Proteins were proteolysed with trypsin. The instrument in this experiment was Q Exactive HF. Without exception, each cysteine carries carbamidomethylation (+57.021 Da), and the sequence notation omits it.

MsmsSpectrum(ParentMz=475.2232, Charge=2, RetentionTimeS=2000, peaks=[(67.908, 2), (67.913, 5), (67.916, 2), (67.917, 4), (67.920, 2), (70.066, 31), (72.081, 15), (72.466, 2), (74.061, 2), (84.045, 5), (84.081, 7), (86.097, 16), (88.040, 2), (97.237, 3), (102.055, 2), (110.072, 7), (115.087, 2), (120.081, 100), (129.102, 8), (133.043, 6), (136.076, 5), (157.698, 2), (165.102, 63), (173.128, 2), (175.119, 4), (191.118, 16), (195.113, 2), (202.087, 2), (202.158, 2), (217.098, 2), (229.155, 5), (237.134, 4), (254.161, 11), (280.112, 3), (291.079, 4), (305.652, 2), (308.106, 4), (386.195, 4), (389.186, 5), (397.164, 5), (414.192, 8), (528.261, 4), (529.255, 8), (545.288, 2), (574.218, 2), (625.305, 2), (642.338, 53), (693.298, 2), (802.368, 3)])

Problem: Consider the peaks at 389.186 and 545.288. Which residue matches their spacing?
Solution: Measured gap 156.102 versus residue mass 156.101: a match to arginine (R).

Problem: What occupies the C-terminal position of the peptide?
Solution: Leucine or isoleucine, written L/I.

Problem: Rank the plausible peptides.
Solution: FCPRCPI
Estimated confidence: 0.98
Lower-ranked matches: -

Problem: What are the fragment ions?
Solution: 229.155: y_2 | 389.186: y_3 | 545.288: y_4 | 642.338: y_5 | 802.368: y_6 | 308.106: b_2 | 528.261: y_4-NH3 | 625.305: y_5-NH3 | 280.112: a_2 | 254.161: int. PR | 414.192: int. CPR | 574.218: int. CPRC | 70.066: imm P | 86.097: imm L/I | 120.081: imm F | 133.043: imm C(cam)

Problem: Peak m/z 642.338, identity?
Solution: m/z 642.338 is labelled y_5, which refers to the last 5 residues (PRCPI), charge 1+.

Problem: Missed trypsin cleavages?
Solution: The number of missed sites is 1: after R4.